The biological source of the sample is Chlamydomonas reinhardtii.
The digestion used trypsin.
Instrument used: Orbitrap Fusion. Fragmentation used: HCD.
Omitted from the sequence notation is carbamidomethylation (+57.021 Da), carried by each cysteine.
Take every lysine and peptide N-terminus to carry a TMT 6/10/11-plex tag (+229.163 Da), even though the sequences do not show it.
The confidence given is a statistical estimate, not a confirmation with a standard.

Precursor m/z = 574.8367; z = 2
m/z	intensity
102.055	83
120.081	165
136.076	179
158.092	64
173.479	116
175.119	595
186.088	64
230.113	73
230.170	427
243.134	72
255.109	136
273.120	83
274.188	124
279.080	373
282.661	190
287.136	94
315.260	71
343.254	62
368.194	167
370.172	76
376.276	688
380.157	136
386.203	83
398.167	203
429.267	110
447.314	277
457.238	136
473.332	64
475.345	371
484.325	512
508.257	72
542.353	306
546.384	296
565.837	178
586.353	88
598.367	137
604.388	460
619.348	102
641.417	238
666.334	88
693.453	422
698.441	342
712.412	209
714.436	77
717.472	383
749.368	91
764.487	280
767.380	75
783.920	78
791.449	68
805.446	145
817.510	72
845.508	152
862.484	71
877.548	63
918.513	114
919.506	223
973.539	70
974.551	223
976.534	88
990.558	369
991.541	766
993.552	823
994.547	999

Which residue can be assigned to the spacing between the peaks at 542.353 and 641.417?
The observed gap, 99.064, agrees with the residue mass of valine (V), 99.068.

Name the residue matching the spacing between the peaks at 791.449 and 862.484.
A gap of 71.035 fits alanine (A), residue mass 71.037.

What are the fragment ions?
175.119 y1 +R, 508.257 y4 +GFE, 791.449 y7 +ALV, 862.484 y8 +A, 429.267 b3 +GAA, 542.353 b4 +L, 641.417 b5 +V, 698.441 b6 +G, 845.508 b7 +F, 974.551 b8 +E, 158.092 y1-NH3, 287.136 y2-NH3, 817.510 a7, 565.837 precursor-H2O²⁺, 102.055 E immonium, 120.081 F immonium, 230.170 tag ion

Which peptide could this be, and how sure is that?
GAALVGFER
Certainty: very high, 99%

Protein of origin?
Ysc84 actin-binding domain-containing protein (CHLRE_12g541600v5, A8IYW5), residues 48 to 56.

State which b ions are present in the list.
b3, b4, b5, b6, b7 and b8.

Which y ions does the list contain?
y1, y4, y7 and y8.

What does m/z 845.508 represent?
mz=845.508; ion=b7; description=the first 7 residues (GAALVGF), charge 1+